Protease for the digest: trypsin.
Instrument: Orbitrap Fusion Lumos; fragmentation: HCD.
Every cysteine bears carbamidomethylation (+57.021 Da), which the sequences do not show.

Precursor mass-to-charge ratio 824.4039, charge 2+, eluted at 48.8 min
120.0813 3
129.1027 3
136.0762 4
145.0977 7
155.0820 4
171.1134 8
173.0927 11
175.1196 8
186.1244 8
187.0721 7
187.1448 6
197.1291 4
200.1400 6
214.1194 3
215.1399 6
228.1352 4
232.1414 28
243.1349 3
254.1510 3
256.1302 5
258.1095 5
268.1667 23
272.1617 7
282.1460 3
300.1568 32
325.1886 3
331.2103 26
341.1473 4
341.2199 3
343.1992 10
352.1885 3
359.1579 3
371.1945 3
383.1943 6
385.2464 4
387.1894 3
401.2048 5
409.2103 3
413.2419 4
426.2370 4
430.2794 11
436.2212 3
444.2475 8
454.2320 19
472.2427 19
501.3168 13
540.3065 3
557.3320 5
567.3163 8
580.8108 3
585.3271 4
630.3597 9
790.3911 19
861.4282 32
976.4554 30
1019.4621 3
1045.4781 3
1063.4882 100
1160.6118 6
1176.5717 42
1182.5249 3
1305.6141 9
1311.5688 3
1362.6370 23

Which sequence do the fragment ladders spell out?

For the precursor at m/z 824.4039 in charge state 2+, the neutral mass is 1646.793 Da.

y ladder, starting at 19.018 for water plus a proton, read from the C-terminus:
y1 175.1196: +156.1018 = R
y2 232.1414: +57.0218 = G
y3 331.2103: +99.0689 = V
y4 430.2794: +99.0691 = V
y5 501.3168: +71.0374 = A
y6 630.3597: +129.0429 = E
y7 790.3911: +160.0314 = C(+57.02)
y8 861.4282: +71.0371 = A
y9 976.4554: +115.0272 = D
y10 1063.4882: +87.0328 = S
y11 1176.5717: +113.0835 = L/I
y12 1305.6141: +129.0424 = E
y13 1362.6370: +57.0229 = G
Intact peptide (MH+) less the final y ion: 285.16 = a gap, perhaps E + R, or V + W

Stepping through the b ions from the N-terminus, beginning from a proton (1.007):
b2 173.0927: +172.0854 = a gap, perhaps A + T
b4 343.1992: +170.1065 = a gap, perhaps A + V, or G + L/I
b5 472.2427: +129.0435 = E
b6 585.3271: +113.0844 = L/I

b 173.0927 plus y 1362.6370 differs from the neutral mass plus two protons by 113.08 = L/I

Putting the steps together: {172.0854}LGELSDACEAVVGR. This is not a full sequence. Each L may be isoleucine.

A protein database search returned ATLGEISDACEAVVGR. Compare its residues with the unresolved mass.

AT weighs 172.085, for the gap of 172.0854.
Peptide mass: 1646.793 Da (calculated).

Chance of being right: 99%
Fragment annotation:
175.1196,y1
232.1414,y2
331.2103,y3
430.2794,y4
501.3168,y5
630.3597,y6
790.3911,y7
861.4282,y8
976.4554,y9
1063.4882,y10
1176.5717,y11
1305.6141,y12
1362.6370,y13
173.0927,b2
343.1992,b4
472.2427,b5
585.3271,b6
1045.4781,y10-18
155.0820,b2-18
268.1667,b3-18
325.1886,b4-18
454.2320,b5-18
567.3163,b6-18
145.0977,a2
444.2475,a5
557.3320,a6
171.1134,internal LG
187.0721,internal GE
187.1448,internal TL-28
197.1291,internal TL-18
215.1399,internal TL
243.1349,internal EI
254.1510,internal TLG-18
272.1617,internal TLG
282.1460,internal LGE-18
300.1568,internal LGE
387.1894,internal GEIS
401.2048,internal TLGE
413.2419,internal LGEI